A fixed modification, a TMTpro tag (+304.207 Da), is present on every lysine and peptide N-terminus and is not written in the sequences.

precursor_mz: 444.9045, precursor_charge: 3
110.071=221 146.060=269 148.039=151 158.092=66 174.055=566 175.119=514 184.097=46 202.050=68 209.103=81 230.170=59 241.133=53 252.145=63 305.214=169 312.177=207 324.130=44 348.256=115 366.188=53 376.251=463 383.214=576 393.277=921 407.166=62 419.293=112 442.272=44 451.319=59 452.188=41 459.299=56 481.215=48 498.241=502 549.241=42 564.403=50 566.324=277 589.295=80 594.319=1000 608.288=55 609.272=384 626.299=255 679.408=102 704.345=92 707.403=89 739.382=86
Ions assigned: [(110.071, "immonium H"), (158.092, "y1-NH3"), (175.119, "y1"), (209.103, "int AH"), (305.214, "cleaved tag"), (312.177, "y2"), (324.130, "int DAH"), (348.256, "a1"), (366.188, "y3-NH3"), (376.251, "b1"), (383.214, "y3"), (452.188, "int QDAH"), (481.215, "y4-NH3"), (498.241, "y4"), (566.324, "a2"), (594.319, "b2"), (608.288, "y5-H2O"), (609.272, "y5-NH3"), (626.299, "y5"), (679.408, "a3"), (707.403, "b3"), (739.382, "y6")]
Top candidate: AW[Dioxidation]LQDAHR (probable, 90%)
Precursor error: +0.7 ppm | Intensity explained: 66% | Bonds covered: 7 of 7 | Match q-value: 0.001 | From protein: Spectrin beta chain, erythrocytic (Sptb, P15508) | Position in protein: 749-756 | Taxon: Mus musculus | Residues the ladder does not order: none

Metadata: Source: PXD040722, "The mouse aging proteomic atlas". The material is from Mus musculus. Sample details: strain: C57BL/6J; genotype: wild type; mixed in run: ages 6, 15, 24 and 30 months. Digested with trypsin. Instrument used: Orbitrap Fusion Lumos.